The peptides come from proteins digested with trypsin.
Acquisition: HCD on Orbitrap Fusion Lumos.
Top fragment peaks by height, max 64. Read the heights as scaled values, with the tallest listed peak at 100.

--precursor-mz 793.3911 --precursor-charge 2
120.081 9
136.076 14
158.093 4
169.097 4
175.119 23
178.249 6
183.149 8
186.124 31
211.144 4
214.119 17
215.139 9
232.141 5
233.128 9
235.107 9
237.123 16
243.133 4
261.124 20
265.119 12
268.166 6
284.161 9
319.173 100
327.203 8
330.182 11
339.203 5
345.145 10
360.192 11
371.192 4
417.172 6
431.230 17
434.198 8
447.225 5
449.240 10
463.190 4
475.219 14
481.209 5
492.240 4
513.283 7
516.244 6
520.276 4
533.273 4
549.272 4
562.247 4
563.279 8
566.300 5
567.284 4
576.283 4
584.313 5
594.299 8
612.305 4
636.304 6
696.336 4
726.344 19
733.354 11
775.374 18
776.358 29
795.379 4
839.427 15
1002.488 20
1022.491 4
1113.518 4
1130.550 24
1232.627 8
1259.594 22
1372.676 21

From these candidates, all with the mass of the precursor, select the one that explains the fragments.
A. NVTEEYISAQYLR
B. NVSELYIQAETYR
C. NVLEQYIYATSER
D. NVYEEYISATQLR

Selected: C, NVLEQYIYATSER.

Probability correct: 90%
What each peak is:
136.076 imm(Y)
158.093 y1-17
175.119 y1
186.124 a2
214.119 b2
327.203 b3
371.192 internal LEQ
449.240 internal IYAT
475.219 y4-17
492.240 y4
563.279 y5
726.344 y6
839.427 y7
1002.488 y8
1113.518 y9-17
1130.550 y9
1259.594 y10
1372.676 y11